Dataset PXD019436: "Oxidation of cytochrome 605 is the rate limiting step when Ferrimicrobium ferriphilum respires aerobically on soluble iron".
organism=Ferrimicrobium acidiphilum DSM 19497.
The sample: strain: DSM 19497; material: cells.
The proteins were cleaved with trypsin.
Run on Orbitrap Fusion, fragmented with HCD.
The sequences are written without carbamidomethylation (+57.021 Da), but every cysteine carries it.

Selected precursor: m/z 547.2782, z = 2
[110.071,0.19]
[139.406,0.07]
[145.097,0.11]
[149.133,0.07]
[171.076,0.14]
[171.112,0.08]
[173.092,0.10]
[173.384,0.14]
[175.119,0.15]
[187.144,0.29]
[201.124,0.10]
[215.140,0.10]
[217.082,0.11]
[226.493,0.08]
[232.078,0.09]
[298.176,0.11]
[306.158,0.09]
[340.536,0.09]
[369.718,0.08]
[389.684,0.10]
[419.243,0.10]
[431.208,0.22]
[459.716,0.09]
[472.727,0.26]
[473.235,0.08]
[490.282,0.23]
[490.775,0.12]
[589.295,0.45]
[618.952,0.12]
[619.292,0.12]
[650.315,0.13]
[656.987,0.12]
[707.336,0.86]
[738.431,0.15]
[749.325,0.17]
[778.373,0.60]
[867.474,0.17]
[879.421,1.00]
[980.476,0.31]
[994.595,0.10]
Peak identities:
ion	m/z
y1	175.119
y2	306.158
y3	419.243
y4	490.282
y5	650.315
y6	707.336
y7	778.373
y8	879.421
y9	980.476
b2	215.140
y8-H2O++	431.208
b3-H2O	298.176
a2	187.144
internal TA-CO	145.097
internal TA	173.092
internal CA	232.078
Match: LTTAGCALMR
Match confidence: 99%
Mods: only the fixed ones
Calculated monoisotopic mass: 1092.5420 Da
Error: -0.1 ppm
Share of listed intensity explained: 58%
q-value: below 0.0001
Protein's organism: Ferrimicrobium acidiphilum
Neutral mass: 1092.542 Da
Residues whose order the peaks leave open: none